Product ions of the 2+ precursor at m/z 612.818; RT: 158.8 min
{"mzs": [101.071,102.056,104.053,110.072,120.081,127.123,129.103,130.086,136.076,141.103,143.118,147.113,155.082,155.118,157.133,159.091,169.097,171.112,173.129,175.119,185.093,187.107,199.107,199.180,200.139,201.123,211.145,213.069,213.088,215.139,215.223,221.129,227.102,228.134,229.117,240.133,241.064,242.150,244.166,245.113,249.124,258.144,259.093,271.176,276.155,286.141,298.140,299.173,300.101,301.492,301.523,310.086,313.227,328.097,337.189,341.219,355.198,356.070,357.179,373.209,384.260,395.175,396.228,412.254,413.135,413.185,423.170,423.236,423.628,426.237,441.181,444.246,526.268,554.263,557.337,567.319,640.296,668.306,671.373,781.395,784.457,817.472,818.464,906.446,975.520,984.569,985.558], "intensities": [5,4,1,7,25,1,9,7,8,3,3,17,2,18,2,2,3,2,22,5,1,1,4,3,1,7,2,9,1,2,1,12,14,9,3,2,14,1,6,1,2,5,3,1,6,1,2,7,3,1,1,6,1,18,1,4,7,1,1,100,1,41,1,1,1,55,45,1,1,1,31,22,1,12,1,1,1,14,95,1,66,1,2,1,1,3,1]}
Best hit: C(pyrocam)PSILGGLAPEK (moderate)
Observed mass: 1223.621 Da
Peaks accounted for: imm E = 102.056; y1-H2O = 129.103; y1-NH3 = 130.086; int(AP-CO) = 141.103; int(LG-CO) = 143.118; y1 = 147.113; int(AP) = 169.097; int(LG) = 171.112; int(SI-CO) = 173.129; int(PS) = 185.093; int(PE-CO) = 199.107; int(SI) = 201.123; a2 = 213.069; int(PE) = 227.102; int(LGG) = 228.134; b2 = 241.064; int(GLA) = 242.150; y2-H2O = 258.144; y2 = 276.155; int(APE) = 298.140; int(GGLA) = 299.173; a3 = 300.101; b3-H2O = 310.086; b3 = 328.097; int(ILGG) = 341.219; y3-H2O = 355.198; y3 = 373.209; a4 = 413.185; b4-H2O = 423.170; y4-H2O = 426.237; b4 = 441.181; y4 = 444.246; a5 = 526.268; b5 = 554.263; b7 = 668.306; y7 = 671.373; b8 = 781.395; y8 = 784.457; y10 = 984.569

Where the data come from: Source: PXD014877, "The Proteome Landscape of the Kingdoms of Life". Sample details: organism: Gallus gallus; fraction: high-pH fraction 7. The proteins underwent trypsin digestion. Acquired on Q Exactive with HCD.